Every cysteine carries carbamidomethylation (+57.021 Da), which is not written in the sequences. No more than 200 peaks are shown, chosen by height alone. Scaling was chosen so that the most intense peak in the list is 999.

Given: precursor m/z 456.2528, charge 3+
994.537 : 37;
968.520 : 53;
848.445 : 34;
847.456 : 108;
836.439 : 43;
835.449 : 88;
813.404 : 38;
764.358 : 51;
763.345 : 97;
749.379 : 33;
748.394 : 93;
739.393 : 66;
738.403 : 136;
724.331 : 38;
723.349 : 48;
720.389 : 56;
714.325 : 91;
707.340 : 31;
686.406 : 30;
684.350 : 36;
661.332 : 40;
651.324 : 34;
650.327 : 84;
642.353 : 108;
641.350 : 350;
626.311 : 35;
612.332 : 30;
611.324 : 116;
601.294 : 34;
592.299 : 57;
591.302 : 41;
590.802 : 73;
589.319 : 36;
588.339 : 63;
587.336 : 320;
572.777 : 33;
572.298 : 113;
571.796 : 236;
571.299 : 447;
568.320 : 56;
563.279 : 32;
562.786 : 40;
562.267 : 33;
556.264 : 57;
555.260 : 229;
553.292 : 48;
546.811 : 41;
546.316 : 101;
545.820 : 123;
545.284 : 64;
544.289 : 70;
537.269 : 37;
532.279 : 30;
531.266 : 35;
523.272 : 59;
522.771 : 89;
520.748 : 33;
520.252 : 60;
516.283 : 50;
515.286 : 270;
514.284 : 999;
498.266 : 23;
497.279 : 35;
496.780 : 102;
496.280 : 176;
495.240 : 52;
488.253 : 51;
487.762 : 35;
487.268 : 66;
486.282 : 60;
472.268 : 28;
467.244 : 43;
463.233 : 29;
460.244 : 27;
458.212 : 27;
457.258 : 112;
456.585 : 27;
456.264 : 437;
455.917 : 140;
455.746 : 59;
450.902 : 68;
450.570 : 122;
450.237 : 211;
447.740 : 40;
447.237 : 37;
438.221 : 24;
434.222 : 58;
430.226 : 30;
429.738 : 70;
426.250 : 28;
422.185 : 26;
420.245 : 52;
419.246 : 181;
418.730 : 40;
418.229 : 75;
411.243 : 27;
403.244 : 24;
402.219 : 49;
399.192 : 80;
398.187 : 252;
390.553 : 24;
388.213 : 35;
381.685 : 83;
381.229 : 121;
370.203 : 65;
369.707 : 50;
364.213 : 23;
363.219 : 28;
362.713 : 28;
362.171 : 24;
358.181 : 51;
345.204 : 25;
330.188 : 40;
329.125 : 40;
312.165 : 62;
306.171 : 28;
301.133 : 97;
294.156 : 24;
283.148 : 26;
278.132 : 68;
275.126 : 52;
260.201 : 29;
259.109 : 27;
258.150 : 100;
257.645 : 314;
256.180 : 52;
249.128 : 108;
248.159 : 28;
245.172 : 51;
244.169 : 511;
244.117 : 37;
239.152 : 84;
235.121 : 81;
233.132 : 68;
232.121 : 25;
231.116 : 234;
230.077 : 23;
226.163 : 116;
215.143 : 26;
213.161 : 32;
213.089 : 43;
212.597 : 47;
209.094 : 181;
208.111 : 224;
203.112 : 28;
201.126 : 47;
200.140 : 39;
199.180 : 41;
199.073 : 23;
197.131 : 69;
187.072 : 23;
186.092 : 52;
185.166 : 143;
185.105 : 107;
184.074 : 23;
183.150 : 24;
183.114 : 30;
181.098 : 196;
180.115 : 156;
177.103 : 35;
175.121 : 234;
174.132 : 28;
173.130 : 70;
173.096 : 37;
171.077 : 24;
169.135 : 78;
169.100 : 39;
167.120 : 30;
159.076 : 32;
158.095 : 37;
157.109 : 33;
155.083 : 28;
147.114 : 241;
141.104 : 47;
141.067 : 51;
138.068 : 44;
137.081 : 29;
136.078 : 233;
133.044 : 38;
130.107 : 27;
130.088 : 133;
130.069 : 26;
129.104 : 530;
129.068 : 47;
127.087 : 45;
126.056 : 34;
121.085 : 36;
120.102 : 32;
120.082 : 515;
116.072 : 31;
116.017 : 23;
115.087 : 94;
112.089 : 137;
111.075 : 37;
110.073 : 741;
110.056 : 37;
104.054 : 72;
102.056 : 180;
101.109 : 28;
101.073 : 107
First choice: EFVRPPPYHPK
Confidence: almost certain, 99%
Modified residues: none | Formula: C66H95N17O15 | Precursor error: +12.6 ppm | Backbone bonds with an ion: 9 of 10 | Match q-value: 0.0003 | From protein: Large ribosomal subunit protein mL38 (MRPL38, Q96DV4) | Organism: Homo sapiens | Precursor neutral mass: 1365.737 Da | Cleavage: one end was not made by the enzyme | Residues whose order the peaks leave open: E1-F2
Matched peaks: 101.109 immonium K; 102.056 a1; 110.073 immonium H; 111.075 immonium H 13C; 112.089 immonium R-NH3; 120.082 immonium F; 121.085 immonium F 13C; 129.104 y1-H2O; 130.088 y1-NH3; 130.107 y1-H2O 13C; 136.078 immonium Y; 137.081 immonium Y 13C; 147.114 y1; 235.121 internal-HP; 244.169 y2; 245.172 y2 13C; 249.128 a2; 256.180 internal-VR; 257.645 b4-H2O 2+; 259.109 b2-H2O; 301.133 internal-YH; 306.171 b5-H2O 2+; 358.181 b3-H2O; 363.219 y3-H2O; 364.213 y9 3+; 369.707 y6 2+; 381.229 y3; 398.187 internal-PYH; 399.192 internal-PYH 13C; 418.229 y7 2+; 418.730 y7 2+ 13C; 450.237 parent-H2O 3+; 450.570 parent-H2O 3+ 13C; 450.902 parent-H2O 3+ 13C2; 487.762 y8-NH3 2+; 495.240 internal-PPYH; 496.280 y8 2+; 496.780 y8 2+ 13C; 497.279 y8 2+ 13C2; 514.284 b4-H2O; 515.286 b4-H2O 13C; 544.289 y4; 545.820 y9 2+; 553.292 b9-H2O 2+; 592.299 internal-PPPYH; 611.324 b5-H2O; 612.332 b5-H2O 13C; 641.350 y5; 642.353 y5 13C; 738.403 y6; 835.449 y7; 968.520 b8-H2O

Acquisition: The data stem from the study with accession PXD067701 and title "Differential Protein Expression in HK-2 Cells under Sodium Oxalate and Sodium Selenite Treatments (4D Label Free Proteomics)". The sample is from Homo sapiens. Recorded for this sample: strain: HK-2; material: cells. The digestion used trypsin. Fragment spectra were generated by HCD and measured on Q Exactive.